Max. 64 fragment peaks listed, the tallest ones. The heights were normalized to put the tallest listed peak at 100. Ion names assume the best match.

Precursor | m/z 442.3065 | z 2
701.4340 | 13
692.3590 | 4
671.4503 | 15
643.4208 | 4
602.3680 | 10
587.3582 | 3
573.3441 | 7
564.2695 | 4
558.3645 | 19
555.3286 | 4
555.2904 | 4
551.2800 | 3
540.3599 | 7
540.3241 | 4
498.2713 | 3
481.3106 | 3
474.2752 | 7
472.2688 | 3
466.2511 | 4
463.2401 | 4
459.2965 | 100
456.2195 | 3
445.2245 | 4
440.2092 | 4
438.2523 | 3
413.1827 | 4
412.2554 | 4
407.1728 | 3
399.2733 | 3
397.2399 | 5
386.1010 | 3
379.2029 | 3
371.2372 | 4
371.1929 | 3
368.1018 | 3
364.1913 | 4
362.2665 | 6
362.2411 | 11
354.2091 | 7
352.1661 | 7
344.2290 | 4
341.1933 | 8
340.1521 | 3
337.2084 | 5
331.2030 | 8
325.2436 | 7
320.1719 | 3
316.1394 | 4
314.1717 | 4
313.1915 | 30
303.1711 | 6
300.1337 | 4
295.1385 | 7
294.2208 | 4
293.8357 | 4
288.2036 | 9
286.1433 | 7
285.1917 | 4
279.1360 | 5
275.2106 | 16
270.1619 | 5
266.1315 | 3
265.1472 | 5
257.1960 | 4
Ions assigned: {"y2": 275.2106, "y3": 362.2411, "y4": 459.2965, "y5": 558.3645, "y6": 671.4503, "y3-H2O": 344.2290, "y5-H2O": 540.3599, "int(PSK)": 313.1915, "int(VPSK)": 412.2554}
Leading candidate: LVIVPSKK
How sure: confident
Calculated monoisotopic mass: 882.5902 Da | Bonds covered: 5 of 7 | Residues the ladder does not order: L1-V2

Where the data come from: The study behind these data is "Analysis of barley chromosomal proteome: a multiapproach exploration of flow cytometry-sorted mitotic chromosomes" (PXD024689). This one is from Hordeum vulgare. Sample conditions: strain: Morex. Proteolysis was carried out with trypsin. The data come from maXis.